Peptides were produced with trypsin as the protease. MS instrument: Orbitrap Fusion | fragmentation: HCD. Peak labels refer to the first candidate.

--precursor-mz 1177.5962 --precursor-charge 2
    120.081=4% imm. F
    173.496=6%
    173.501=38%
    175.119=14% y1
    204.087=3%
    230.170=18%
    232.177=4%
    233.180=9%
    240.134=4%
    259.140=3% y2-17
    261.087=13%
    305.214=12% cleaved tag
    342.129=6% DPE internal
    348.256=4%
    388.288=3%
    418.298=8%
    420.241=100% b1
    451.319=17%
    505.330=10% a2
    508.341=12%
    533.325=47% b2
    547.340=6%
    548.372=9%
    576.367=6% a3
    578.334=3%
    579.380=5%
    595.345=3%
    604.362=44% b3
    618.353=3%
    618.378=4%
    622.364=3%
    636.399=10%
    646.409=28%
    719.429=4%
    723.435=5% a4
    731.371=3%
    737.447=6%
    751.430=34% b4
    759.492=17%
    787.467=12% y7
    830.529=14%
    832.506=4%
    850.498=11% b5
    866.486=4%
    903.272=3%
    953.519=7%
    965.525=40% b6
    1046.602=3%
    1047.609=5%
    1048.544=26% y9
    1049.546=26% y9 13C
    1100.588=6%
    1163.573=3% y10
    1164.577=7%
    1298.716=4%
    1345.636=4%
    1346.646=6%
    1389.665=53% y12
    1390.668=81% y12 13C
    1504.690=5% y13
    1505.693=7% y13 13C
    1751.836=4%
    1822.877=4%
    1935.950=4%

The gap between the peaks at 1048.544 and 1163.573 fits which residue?
With a residue mass of 115.027, aspartate (D) matches the gap of 115.029.

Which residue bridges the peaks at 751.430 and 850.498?
The residue matching the gap of 99.068 is valine (V), residue mass 99.068.

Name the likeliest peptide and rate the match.
(tmtpro)-DLAFVDPEDC(cam)TPLSTITR
Reliability: very strong
Other candidates: none found

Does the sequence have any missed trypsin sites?
None were missed.

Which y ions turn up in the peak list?
y1, y7, y9, y10, y12 and y13.